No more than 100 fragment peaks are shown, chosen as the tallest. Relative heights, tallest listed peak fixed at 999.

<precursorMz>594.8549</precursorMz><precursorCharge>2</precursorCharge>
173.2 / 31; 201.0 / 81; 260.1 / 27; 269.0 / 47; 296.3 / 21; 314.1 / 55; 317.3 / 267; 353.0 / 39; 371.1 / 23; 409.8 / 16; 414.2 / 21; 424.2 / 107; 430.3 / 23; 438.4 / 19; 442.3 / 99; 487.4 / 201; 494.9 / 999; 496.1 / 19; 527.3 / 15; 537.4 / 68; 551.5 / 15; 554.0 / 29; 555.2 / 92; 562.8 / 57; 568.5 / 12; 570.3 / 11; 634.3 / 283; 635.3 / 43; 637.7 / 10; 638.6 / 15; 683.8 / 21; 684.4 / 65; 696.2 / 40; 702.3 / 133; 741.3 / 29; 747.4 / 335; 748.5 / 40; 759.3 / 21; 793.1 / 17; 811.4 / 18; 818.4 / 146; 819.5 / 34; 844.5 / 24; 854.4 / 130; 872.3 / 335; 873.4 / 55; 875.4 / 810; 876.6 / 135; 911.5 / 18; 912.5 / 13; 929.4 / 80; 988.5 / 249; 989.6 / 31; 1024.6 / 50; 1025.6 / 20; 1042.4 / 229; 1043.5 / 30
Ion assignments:
| m/z | ion |
|---|---|
| 260.1 | y2 +LK |
| 317.3 | y3 +G |
| 430.3 | y4 +I |
| 487.4 | y5 +G |
| 634.3 | y6 +M[Oxidation] |
| 747.4 | y7 +L |
| 818.4 | y8 +A |
| 875.4 | y9 +G |
| 988.5 | y10 +L |
| 494.9 | y10^2 |
| 201.0 | b2 +SL |
| 314.1 | b3 +L |
| 371.1 | b4 +G |
| 442.3 | b5 +A |
| 555.2 | b6 +L |
| 702.3 | b7 +M[Oxidation] |
| 759.3 | b8 +G |
| 872.3 | b9 +I |
| 929.4 | b10 +G |
| 1042.4 | b11 +L |
| 296.3 | b3-H2O |
| 353.0 | b4-H2O |
| 424.2 | b5-H2O |
| 537.4 | b6-H2O |
| 684.4 | b7-H2O |
| 741.3 | b8-H2O |
| 854.4 | b9-H2O |
| 1024.6 | b11-H2O |
| 173.2 | a2 |
| 414.2 | a5 |
| 844.5 | a9 |
| 635.3 | y6 iso1 |
| 748.5 | y7 iso1 |
| 819.5 | y8 iso1 |
| 873.4 | b9 iso1 |
| 876.6 | y9 iso1 |
| 989.6 | y10 iso1 |
| 1025.6 | b11-H2O iso1 |
| 1043.5 | b11 iso1 |
Suggested sequence: SLLGALM[Oxidation]GIGLK (confidence 99%)
PTMs: oxidation on M7; Elemental formula: C53H97N13O15S; Calculated monoisotopic mass: 1187.6948 Da; Matched intensity: 93%; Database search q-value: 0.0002; Protein: Ribosome-associated protein quality control protein P2 (rqcP2, P71020); Location: 105-116; Protein's organism: Bacillus subtilis

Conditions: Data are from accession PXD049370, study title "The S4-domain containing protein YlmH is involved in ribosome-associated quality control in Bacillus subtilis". The material is from Bacillus subtilis subsp. subtilis str. 168. The sample: strain: 168; material: cells; medium: LB; extract: anti-FLAG affinity pull-down, in-gel tryptic digest. enzyme=trypsin. Acquisition was done on Q Exactive Plus. Low-resolution MS/MS; allow 0.5 m/z on fragment masses.